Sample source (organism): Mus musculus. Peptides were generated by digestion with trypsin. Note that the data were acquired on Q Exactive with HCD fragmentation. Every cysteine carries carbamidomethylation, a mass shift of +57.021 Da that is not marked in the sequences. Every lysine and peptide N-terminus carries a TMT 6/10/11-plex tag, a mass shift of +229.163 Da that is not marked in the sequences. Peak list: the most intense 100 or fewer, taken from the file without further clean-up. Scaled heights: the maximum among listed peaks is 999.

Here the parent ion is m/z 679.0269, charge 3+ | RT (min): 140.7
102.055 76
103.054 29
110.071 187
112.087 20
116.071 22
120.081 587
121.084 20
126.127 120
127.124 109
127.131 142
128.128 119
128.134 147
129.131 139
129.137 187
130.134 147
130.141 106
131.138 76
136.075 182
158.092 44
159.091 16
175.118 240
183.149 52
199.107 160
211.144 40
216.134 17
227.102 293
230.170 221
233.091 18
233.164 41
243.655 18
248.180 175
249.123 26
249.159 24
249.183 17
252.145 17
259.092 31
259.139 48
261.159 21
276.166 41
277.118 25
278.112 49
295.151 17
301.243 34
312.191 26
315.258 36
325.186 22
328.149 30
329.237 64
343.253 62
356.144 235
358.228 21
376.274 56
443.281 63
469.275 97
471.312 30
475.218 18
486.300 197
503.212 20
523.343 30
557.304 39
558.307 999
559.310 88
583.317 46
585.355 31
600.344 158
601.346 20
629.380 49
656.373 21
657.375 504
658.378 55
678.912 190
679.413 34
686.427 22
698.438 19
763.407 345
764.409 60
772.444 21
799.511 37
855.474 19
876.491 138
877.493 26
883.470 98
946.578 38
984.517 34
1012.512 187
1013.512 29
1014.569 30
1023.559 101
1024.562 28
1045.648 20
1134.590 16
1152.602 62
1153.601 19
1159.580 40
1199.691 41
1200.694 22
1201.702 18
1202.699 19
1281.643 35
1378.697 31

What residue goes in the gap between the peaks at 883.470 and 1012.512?
A difference of 129.042 is observed; it matches glutamate (E), residue mass 129.043.

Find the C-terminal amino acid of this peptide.
Arginine, symbol R.

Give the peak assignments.
y1+ +R = 175.12, y2+ +T = 276.17, y4+ +PL = 486.30, y4++ = 243.66, y5+ +N = 600.34, y6+ +Y = 763.41, y7+ +L = 876.49, y8+ +F = 1023.56, y9+ +E = 1152.60, y10+ +E = 1281.64, y11+ +P = 1378.70, b1+ +V = 329.24, b2+ +N = 443.28, b3+ +D = 558.31, b4+ +V = 657.38, b6+ +PE = 883.47, b7+ +E = 1012.51, b8+ +F = 1159.58, y1-NH3+ = 158.09, y2-NH3+ = 259.14, y4-NH3+ = 469.28, y5-NH3+ = 583.32, y9-H2O+ = 1134.59, a1+ = 301.24, a4+ = 629.38, a6+ = 855.47, a7+ = 984.52, int(PL-CO) = 183.15, int(PE-CO) = 199.11, int(PL) = 211.14, int(PE) = 227.10, int(FL-CO) = 233.16, int(EF-CO) = 249.12, int(EE) = 259.09, int(FL) = 261.16, int(EF) = 277.12, int(YN) = 278.11, int(PLT) = 312.19, int(NPL) = 325.19, int(PEE) = 356.14, int(PEEF) = 503.21, E immonium = 102.06, R-NH3 immonium = 112.09, F immonium = 120.08, Y immonium = 136.08, intact tag = 230.17, tag reporter = 126.13, tag reporter = 127.12, tag reporter = 127.13, tag reporter = 128.13, tag reporter = 128.13, tag reporter = 129.13, tag reporter = 129.14, tag reporter = 130.13, tag reporter = 130.14, tag reporter = 131.14, F immonium 13C = 121.08, b3+ 13C = 559.31, y5+ 13C = 601.35, b4+ 13C = 658.38, y6+ 13C = 764.41, y7+ 13C = 877.49, b7+ 13C = 1013.51, y8+ 13C = 1024.56, y9+ 13C = 1153.60

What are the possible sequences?
VNDVPEEFLYNPLTR (confidence 99%)
Likely also present: LLETLFVHR (2+), giving b4+ = 686.43, y6+ = 772.44, b5+ = 799.51, b6+ = 946.58, y8+ = 1014.57, b7+ = 1045.65